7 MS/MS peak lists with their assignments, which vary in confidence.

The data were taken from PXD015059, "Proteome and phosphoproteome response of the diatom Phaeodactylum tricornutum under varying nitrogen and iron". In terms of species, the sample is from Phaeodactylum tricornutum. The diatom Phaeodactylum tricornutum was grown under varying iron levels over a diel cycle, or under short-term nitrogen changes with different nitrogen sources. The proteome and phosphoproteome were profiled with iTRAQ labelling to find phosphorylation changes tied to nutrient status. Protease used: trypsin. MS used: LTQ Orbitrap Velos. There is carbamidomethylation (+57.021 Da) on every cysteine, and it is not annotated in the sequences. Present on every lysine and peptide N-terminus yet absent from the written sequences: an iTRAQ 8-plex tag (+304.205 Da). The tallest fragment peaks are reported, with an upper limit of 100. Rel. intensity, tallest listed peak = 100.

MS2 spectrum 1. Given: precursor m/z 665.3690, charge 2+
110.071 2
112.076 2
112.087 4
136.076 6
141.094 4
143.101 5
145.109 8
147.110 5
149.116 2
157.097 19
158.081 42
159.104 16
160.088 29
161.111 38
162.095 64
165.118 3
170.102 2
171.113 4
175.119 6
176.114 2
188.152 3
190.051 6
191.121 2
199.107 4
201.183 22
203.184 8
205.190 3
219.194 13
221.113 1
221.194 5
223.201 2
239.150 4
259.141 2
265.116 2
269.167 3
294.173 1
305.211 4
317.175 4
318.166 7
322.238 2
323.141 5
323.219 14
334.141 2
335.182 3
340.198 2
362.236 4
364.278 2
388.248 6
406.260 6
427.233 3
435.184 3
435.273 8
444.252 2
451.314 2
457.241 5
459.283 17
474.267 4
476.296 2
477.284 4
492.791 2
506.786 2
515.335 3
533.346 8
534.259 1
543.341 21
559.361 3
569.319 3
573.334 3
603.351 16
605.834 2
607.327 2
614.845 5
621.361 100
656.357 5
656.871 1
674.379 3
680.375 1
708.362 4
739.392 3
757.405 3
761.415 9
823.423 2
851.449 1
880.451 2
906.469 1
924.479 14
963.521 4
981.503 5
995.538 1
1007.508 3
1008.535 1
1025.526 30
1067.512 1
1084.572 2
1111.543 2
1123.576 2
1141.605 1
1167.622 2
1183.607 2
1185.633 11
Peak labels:
y8	924.479
y7	761.415
y3	318.166
b1	406.260
imm(Y)	136.076
b3	656.357
y4-NH3	457.241
y4	474.267
cleaved tag	305.211
imm(R-NH3)	112.087
b4-H2O	739.392
y6	674.379
b4	757.405
y5	573.334
b2	569.319
b6++	506.786
b8++	605.834
y8-H2O	906.469
y2	221.113
b6-NH3	995.538
Proposed sequence: TYSTVRPTT, 0.90
Modifications: only the fixed ones
Chemical formula: C51[13C]7H96N15[15N]O19
Mass error: -0.6 ppm
Intensity explained: 12%
Protein: 60S ribosomal protein L18a (PTTT1_LOCUS14136, A0A8J9T2G5)

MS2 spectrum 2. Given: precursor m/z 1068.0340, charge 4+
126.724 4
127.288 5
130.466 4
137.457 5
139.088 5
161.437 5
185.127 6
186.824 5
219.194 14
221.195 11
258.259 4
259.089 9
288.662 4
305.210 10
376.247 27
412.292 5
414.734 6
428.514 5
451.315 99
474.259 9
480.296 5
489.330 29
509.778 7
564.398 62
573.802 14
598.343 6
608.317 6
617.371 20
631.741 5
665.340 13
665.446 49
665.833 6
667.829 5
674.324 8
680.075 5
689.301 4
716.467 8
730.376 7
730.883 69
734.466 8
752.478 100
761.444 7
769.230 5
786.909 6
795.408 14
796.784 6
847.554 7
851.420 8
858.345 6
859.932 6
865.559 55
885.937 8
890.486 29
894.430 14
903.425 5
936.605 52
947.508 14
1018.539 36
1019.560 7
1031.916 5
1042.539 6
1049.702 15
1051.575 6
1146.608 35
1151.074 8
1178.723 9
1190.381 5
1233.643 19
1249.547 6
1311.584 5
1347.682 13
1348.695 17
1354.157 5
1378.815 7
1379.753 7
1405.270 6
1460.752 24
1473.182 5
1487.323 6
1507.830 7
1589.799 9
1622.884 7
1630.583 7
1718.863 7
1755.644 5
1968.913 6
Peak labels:
y4	752.478
y1	451.315
y2	564.398
y5	865.559
y6	936.605
y3	665.446
b9	1018.539
b10	1146.608
b2	489.330
b7	890.486
b1	376.247
b13	1460.752
b11	1233.643
b12 13C	1348.695
y7	1049.702
b8	947.508
b12	1347.682
cleaved tag	305.210
int. EE	259.089
b14	1589.799
y8	1178.723
y4-H2O	734.466
y5-H2O	847.554
y11	1507.830
y10	1378.815
b6	761.444
b15	1718.863
y16++	1042.539
b17	1968.913
int. LA	185.127
Proposed sequence: AIGAGSEGAQSNLEESYSETM[Oxidation]TLNEAEELALSTLK picked at isotope +1, 0.65; else AIGAGSEGAQSNLEESYSETM[Oxidation]TLN[Deamidated]EAEELALSTLK, 0.35
The 1 Da shift has two readings: isotope or deamidation.
Protein: Uncharacterized protein (PTTT1_LOCUS7351, A0A8J9S3F7)

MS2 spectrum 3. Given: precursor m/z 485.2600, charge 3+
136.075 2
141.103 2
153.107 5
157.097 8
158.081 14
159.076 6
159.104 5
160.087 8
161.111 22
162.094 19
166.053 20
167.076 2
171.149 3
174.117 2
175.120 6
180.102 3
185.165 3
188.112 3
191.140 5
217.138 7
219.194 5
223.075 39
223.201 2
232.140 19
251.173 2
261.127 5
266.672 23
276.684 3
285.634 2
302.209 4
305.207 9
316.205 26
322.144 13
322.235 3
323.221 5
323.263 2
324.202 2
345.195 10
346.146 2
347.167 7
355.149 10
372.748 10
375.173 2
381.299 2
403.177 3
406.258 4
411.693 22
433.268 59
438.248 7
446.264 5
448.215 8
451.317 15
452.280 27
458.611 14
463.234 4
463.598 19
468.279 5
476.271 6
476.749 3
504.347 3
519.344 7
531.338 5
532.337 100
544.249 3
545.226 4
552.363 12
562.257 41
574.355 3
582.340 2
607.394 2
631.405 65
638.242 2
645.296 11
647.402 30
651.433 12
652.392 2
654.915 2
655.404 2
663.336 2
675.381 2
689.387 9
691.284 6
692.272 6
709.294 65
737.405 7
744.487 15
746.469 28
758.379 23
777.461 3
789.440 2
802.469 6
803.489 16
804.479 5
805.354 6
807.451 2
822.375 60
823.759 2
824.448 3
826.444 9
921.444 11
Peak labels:
b2	532.337
b3	631.405
y6	709.294
y7	822.375
b1	433.268
y5	562.257
y7-CH4SO	758.379
y7++	411.693
p-CH4SO+++	463.598
y2	232.140
b4	744.487
y8	921.444
y6-CH4SO	645.296
y6++	355.149
y4	448.215
y3	347.167
y6-NH3	692.272
y7-NH3	805.354
y1	175.120
y6-H2O	691.284
int. IM[Oxidation]	261.127
y5-NH3	545.226
y7-NH3++	403.177
a2	504.347
y5-H2O	544.249
y6-H2O++	346.146
Proposed sequence: QVVIM[Oxidation]NTDGR picked at isotope +1, 0.99
Modifications: oxidation on M5
Chemical formula: C53[13C]7H105N18[15N]O20S
Intensity explained: 50%
Protein: Uncharacterized protein (PTTT1_LOCUS5108, A0A8J9TE36)

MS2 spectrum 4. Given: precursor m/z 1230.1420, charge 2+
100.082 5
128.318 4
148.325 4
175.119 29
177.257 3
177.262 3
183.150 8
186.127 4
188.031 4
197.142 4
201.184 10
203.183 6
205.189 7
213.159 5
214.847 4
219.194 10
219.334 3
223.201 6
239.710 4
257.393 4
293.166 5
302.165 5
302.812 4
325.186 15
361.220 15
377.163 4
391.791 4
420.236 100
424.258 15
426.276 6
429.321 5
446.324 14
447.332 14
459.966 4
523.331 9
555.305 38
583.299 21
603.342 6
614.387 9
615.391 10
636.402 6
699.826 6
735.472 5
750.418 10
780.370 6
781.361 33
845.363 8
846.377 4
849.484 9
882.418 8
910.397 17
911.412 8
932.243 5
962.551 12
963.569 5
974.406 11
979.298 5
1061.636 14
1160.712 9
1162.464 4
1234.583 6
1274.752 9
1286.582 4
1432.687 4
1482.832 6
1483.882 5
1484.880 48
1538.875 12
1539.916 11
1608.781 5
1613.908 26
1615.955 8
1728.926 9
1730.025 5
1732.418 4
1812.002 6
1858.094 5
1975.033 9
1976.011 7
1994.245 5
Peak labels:
b1	420.236
y13	1484.880
a2	555.305
b4-CH4SO	781.361
y1	175.119
y14	1613.908
b2	583.299
int. PINV	424.258
y3	361.220
int. PIN	325.186
y9	1061.636
y8	962.551
b5	974.406
y6	750.418
y10	1160.712
y15	1728.926
y7	849.484
y11	1274.752
b4	845.363
b8-CH4SO	1234.583
int. PINVVL	636.402
y5	603.342
int. VL	213.159
Proposed sequence: DYM[Oxidation]DEPINVVLVFLESVR picked at isotope +1, 0.99
Modifications: oxidation on M3
Chemical formula: C104[13C]7H176N25[15N]O34S
Intensity explained: 56%
Protein: Sulfatase N-terminal domain-containing protein (PHATRDRAFT_49659, B7GBD0)

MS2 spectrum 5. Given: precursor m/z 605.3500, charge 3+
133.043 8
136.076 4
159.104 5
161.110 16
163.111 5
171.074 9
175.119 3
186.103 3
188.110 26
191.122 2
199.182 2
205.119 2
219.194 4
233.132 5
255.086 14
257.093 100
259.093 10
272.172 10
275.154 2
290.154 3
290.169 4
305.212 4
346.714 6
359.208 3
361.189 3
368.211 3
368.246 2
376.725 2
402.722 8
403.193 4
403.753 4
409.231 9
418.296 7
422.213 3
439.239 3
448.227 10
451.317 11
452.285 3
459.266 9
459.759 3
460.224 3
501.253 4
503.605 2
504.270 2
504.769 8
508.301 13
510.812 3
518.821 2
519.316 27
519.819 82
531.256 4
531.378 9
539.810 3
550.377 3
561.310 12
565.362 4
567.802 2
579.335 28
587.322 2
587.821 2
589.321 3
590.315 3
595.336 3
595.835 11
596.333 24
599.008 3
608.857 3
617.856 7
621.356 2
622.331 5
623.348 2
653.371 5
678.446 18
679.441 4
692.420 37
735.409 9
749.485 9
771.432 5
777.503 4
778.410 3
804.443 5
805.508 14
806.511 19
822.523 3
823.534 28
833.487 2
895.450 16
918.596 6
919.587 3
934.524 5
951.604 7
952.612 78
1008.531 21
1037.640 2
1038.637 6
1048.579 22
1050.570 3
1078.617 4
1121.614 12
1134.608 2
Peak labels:
y6	692.420
y5	579.335
b6	1008.531
y7 13C	806.511
b5	895.450
y7	805.508
y4	508.301
b7	1121.614
y2	272.172
b4	735.409
y3	409.231
imm(C(cam))	133.043
y6++	346.714
y8	918.596
b3	622.331
b11++	771.432
y9	1078.617
cleaved tag	305.212
y5++	290.169
y9++	539.810
y1	175.119
p-H2O+++	599.008
y3++	205.119
Proposed sequence: ESTLCLLLAVHPR picked at isotope +1, 0.99
Modifications: only the fixed ones
Chemical formula: C73[13C]7H137N22[15N]O22S
Intensity explained: 25%
Protein: NADH dehydrogenase subunit 11 (nad11-b, F1DGQ3)

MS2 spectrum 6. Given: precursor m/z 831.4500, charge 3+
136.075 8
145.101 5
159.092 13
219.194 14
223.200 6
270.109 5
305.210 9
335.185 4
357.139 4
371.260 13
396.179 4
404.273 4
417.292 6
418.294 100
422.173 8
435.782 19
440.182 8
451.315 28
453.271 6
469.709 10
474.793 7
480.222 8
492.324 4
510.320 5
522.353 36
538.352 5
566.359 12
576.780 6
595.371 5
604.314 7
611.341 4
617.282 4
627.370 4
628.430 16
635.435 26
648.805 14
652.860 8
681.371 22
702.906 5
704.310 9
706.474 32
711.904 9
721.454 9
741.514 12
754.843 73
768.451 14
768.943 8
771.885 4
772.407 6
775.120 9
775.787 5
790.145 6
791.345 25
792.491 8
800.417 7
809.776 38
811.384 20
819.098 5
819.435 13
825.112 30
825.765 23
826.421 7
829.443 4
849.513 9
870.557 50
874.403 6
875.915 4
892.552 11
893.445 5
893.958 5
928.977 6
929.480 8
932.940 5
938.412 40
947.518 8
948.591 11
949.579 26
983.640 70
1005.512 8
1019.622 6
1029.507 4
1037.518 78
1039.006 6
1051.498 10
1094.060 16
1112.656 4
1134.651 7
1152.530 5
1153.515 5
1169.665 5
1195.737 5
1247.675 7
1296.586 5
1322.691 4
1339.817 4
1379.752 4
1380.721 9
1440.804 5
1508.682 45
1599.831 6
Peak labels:
b1	418.294
y19++	1037.518
y14++	754.843
b6	983.640
b5	870.557
y14	1508.682
y8	938.412
p-CH4SO+++	809.776
p-H2O+++	825.112
y7	791.345
y15++	811.384
b3	628.430
y12++	648.805
b4	741.514
y9	1051.498
y8++	469.709
cleaved tag	305.210
y6	704.310
y19-CH4SO++	1005.512
y4	480.222
int. PLLE	453.271
y10++	576.780
y10	1152.530
b8	1195.737
int. PDG	270.109
y12	1296.586
b11	1440.804
y16++	875.915
y7++	396.179
y5	617.282
int. PDGS	357.139
Proposed sequence: LPLLELPDGSTIFSSHSM[Oxidation]AR picked at isotope +1, 0.99
Modifications: oxidation on M18
Chemical formula: C103[13C]7H179N28[15N]O34S
Intensity explained: 53%
Protein: GST N-terminal domain-containing protein (PTTT1_LOCUS47214, A0A8J9SF79)

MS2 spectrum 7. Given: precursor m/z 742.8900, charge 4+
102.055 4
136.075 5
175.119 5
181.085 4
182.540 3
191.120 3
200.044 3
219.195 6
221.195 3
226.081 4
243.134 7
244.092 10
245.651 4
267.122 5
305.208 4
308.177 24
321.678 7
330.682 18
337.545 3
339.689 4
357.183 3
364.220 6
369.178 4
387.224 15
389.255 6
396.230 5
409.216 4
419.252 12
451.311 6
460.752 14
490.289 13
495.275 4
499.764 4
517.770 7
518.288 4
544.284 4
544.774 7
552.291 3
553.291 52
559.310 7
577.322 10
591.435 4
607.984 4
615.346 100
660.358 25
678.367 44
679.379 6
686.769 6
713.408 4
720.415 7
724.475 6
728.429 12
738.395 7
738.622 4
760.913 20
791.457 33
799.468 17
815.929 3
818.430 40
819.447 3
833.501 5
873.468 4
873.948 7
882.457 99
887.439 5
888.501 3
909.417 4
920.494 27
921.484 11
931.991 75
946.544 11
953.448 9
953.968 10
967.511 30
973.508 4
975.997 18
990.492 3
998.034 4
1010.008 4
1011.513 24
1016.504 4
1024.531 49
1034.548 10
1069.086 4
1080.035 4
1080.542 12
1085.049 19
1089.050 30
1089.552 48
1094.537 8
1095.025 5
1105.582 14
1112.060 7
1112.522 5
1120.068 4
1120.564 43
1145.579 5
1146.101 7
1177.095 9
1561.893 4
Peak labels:
y5	615.346
y15++	882.457
y16++	931.991
y18++	1024.531
y19++ 13C	1089.552
b4	678.367
b18++	1120.564
y14++	818.430
b5	791.457
y19++	1089.050
y17++	967.511
b6	920.494
b4-H2O	660.358
b16++	1011.513
y5++	308.177
y13++	760.913
b17++	1085.049
b15++	975.997
y7	799.468
b8	1105.582
b2	490.289
y19-NH3++	1080.542
y6	728.429
b1	419.252
y8	946.544
b3	577.322
b7	1034.548
int. EN	244.092
b19++	1177.095
b3-H2O	559.310
b18-NH3++	1112.060
p-NH3++++	738.395
y15-NH3++	873.948
int. IE	243.134
y3	389.255
y20++	1145.579
y1	175.119
imm(E)	102.055
y4	518.288
y19-H2O++	1080.035
int. EN-H2O	226.081
Proposed sequence: NASTIENAVQDAFREAFALPETIR picked at isotope +1, 0.99
Modifications: only the fixed ones
Chemical formula: C123[13C]7H207N36[15N]O42
Intensity explained: 72%
Protein: Uncharacterized protein (PHATRDRAFT_45609, B7FY95)